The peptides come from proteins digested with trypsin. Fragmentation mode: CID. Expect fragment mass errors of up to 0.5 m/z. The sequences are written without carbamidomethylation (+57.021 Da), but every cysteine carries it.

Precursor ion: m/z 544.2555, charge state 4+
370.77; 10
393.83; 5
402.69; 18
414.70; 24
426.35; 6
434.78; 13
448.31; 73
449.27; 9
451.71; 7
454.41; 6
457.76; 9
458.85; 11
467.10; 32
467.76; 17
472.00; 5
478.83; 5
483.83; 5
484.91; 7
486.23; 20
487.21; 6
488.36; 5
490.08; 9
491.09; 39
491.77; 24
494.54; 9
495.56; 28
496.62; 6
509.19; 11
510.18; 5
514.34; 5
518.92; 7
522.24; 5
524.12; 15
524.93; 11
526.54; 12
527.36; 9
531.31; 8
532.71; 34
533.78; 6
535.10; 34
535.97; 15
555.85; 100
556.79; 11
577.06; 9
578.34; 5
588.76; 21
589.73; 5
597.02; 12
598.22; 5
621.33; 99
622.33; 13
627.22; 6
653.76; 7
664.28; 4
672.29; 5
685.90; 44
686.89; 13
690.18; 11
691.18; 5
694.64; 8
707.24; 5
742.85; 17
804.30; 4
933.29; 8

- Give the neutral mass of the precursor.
  By the relation M = (m/z − 1.00728) × 4, M is 2172.993 Da.

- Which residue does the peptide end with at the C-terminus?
  Arginine (R)

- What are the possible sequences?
    KM[+15.9949]EGDLNEMEIQLNHSNR (99%)

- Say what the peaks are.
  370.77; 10 [unassigned]
393.83; 5 [unassigned]
402.69; 18 [b7++]
414.70; 24 [y10+++]
426.35; 6 [unassigned]
434.78; 13 [y7++]
448.31; 73 [unassigned]
449.27; 9 [unassigned]
451.71; 7 [unassigned]
454.41; 6 [unassigned]
457.76; 9 [y11+++]
458.85; 11 [unassigned]
467.10; 32 [b8++]
467.76; 17 [unassigned]
472.00; 5 [unassigned]
478.83; 5 [unassigned]
483.83; 5 [unassigned]
484.91; 7 [unassigned]
486.23; 20 [unassigned]
487.21; 6 [unassigned]
488.36; 5 [unassigned]
490.08; 9 [unassigned]
491.09; 39 [unassigned]
491.77; 24 [unassigned]
494.54; 9 [unassigned]
495.56; 28 [unassigned]
496.62; 6 [unassigned]
509.19; 11 [unassigned]
510.18; 5 [unassigned]
514.34; 5 [unassigned]
518.92; 7 [unassigned]
522.24; 5 [unassigned]
524.12; 15 [unassigned]
524.93; 11 [unassigned]
526.54; 12 [unassigned]
527.36; 9 [unassigned]
531.31; 8 [unassigned]
532.71; 34 [b9++]
533.78; 6 [unassigned]
535.10; 34 [unassigned]
535.97; 15 [unassigned]
555.85; 100 [y9++]
556.79; 11 [unassigned]
577.06; 9 [b5+]
578.34; 5 [unassigned]
588.76; 21 [unassigned]
589.73; 5 [unassigned]
597.02; 12 [unassigned]
598.22; 5 [unassigned]
621.33; 99 [y10++]
622.33; 13 [unassigned]
627.22; 6 [y5+]
653.76; 7 [b11++]
664.28; 4 [unassigned]
672.29; 5 [b6-H2O+]
685.90; 44 [y11++]
686.89; 13 [unassigned]
690.18; 11 [b6+]
691.18; 5 [b6+ M+1]
694.64; 8 [unassigned]
707.24; 5 [unassigned]
742.85; 17 [y12++]
804.30; 4 [b7+]
933.29; 8 [b8+]

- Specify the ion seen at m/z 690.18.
  Ion b6+ is the peak at m/z 690.18: the first 6 residues (KMEGDL), charge 1+.

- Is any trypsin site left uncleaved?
  Cleavage did not occur after K1; the total is 1.

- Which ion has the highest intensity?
  Peak at m/z 555.85, assigned y9++: the last 9 residues (EIQLNHSNR), charge 2+.

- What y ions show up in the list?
  y5, y7, y9, y10, y11 and y12.